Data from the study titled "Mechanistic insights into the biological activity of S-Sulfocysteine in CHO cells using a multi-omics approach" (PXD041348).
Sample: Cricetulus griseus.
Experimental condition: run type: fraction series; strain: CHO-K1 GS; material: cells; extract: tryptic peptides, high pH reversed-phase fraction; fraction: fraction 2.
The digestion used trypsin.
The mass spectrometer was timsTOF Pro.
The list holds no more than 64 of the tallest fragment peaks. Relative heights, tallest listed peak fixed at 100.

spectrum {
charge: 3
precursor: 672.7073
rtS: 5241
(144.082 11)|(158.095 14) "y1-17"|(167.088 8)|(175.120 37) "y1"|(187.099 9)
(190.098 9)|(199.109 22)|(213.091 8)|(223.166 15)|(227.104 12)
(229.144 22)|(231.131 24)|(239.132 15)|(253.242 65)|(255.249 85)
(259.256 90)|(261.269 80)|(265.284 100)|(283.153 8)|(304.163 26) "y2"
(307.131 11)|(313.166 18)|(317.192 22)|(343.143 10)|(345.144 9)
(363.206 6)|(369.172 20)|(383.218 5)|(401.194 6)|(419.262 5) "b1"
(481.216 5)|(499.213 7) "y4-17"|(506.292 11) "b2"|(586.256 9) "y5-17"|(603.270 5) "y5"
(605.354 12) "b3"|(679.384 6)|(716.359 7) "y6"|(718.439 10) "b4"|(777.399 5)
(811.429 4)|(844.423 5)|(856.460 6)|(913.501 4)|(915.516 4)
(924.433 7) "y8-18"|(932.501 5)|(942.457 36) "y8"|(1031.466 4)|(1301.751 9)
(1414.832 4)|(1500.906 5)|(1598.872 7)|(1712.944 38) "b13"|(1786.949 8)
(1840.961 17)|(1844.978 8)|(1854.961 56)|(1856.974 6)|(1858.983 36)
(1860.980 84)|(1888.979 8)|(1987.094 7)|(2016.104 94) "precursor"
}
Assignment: (+304.21)-NSVLLSRPEISPDER
Confidence in the match: 99%
Mods: a TMTpro tag on the N-terminus
Elemental formula: C80[13C]7H147N23[15N]2O29
Theoretical neutral mass: 2015.0972 Da
Error: +1.4 ppm
Bonds covered: 9 of 14
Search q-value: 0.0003